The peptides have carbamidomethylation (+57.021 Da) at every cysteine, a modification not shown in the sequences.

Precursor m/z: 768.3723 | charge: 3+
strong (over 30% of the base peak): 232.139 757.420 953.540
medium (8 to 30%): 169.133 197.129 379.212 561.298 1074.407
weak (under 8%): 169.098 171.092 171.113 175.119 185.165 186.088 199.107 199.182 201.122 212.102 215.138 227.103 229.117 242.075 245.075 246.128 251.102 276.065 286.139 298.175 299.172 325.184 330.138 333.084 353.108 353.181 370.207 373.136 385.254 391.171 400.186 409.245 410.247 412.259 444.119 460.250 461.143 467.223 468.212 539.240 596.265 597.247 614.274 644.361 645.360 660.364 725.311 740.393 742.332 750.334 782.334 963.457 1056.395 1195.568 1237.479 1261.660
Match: QAGLDEQGCDYIPVPVTIDGR
How sure: near certain, 99%
Modified residues: only the fixed ones
Calculated monoisotopic mass: 2302.0900 Da
Explained intensity: 84%
Precursor neutral mass: 2302.095 Da
Residues the ladder does not order: Q1-L4, D5-E6, G8-D10, P13-V14, I18-D19
Fragment ions: 175.119 -> y_1; 232.139 -> y_2; 460.250 -> y_4; 561.298 -> y_5; 660.364 -> y_6; 757.420 -> y_7; 379.212 -> y_7++; 953.540 -> y_9; 370.207 -> b_4; 614.274 -> b_6; 742.332 -> b_7; 1074.407 -> b_10; 1237.479 -> b_11; 330.138 -> y_3-NH3; 740.393 -> y_7-NH3; 353.181 -> b_4-NH3; 467.223 -> b_5-H2O; 468.212 -> b_5-NH3; 596.265 -> b_6-H2O; 597.247 -> b_6-NH3; 725.311 -> b_7-NH3; 782.334 -> b_8-NH3; 1056.395 -> b_10-H2O; 169.133 -> PV-CO internal; 171.113 -> GL internal; 186.088 -> QG internal; 197.129 -> PV internal; 201.122 -> VT internal; 215.138 -> TI internal; 229.117 -> LD internal; 245.075 -> DE internal; 276.065 -> CD internal; 286.139 -> GLD internal; 298.175 -> PVT internal; 333.084 -> GCD internal; 373.136 -> DEQ internal; 461.143 -> QGCD internal

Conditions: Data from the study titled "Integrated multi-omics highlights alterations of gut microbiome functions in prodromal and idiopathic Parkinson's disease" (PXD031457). Sample details: organism: human gut metagenome; material: feces. Protease: trypsin. Acquired on Q Exactive HF.